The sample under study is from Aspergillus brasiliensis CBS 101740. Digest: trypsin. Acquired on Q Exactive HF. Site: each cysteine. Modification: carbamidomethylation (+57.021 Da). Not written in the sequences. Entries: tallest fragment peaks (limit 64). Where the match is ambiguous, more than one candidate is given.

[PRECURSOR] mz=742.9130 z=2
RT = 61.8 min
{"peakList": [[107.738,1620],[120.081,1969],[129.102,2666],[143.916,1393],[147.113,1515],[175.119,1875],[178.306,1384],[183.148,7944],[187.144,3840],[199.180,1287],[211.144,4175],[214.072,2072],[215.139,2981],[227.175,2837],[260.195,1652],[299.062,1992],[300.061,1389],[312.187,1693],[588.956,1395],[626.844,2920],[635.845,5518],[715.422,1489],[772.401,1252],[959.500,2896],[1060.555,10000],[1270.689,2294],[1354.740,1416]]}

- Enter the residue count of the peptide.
  Length: 13 residues.

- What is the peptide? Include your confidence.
  ITPLTDEDIQVLK, confident, 99%

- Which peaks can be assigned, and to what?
  1060.555 y9 | 183.148 PL-CO internal | 635.845 y11(2+) | 211.144 PL internal | 187.144 a2 | 215.139 b2 | 626.844 y11-H2O(2+) | 959.500 y8 | 129.102 y1-H2O | 1270.689 y11 | 312.187 b3 | 260.195 y2 | 147.113 y1 | 715.422 y6

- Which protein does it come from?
  26S proteasome regulatory subunit 7 homolog (ASPBRDRAFT_168694, A0A1L9UVK0), residues 26 to 38.

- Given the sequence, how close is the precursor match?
  From the calculated m/z, 742.9140, an error of -1.3 ppm follows.

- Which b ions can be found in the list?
  b2 and b3.

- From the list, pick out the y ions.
  y1, y2, y6, y8, y9 and y11.